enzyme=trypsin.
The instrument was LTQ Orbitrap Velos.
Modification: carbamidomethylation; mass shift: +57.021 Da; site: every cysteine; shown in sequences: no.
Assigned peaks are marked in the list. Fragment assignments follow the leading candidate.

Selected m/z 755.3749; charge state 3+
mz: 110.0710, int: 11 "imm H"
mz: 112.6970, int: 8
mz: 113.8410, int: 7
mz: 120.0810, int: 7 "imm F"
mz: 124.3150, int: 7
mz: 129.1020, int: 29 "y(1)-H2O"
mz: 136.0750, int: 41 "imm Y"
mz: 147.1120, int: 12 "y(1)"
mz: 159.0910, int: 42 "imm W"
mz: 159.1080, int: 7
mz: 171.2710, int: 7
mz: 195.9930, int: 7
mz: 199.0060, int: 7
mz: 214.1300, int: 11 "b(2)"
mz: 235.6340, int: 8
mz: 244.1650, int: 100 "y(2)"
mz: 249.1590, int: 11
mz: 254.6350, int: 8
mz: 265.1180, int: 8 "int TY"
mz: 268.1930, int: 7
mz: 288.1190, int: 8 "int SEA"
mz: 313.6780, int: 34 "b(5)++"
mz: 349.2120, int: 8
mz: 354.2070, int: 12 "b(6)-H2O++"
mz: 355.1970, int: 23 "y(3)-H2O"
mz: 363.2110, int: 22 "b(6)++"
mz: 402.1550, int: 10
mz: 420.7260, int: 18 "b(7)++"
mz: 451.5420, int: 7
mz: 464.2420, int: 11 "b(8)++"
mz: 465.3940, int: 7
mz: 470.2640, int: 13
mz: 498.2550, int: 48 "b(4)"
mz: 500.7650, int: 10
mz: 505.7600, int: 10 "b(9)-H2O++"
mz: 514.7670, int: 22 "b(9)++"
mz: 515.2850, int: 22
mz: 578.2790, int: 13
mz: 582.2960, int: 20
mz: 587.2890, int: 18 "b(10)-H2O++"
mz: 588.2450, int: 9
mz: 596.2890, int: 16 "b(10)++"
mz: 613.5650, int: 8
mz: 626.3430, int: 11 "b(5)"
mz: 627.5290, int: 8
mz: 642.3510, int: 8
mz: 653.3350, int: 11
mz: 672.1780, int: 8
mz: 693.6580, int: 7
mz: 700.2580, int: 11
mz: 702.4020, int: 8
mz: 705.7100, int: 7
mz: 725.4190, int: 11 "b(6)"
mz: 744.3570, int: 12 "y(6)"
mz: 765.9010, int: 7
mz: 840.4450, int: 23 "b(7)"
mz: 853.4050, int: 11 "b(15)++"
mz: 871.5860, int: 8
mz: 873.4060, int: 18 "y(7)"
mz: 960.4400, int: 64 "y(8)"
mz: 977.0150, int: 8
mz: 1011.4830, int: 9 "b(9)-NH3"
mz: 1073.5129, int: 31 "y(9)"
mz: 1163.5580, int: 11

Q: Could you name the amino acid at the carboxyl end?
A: That is lysine (K).

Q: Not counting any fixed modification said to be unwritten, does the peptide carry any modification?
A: None to report.

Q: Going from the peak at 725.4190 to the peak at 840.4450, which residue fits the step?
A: The distance between the peaks is 115.0260, which fits the residue mass of aspartate (D), 115.0269.

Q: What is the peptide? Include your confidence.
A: GRFHKVDSTYLSEANWEPK (firm)

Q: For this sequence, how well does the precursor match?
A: By calculation the m/z is 755.3747, which means an error of +0.3 ppm.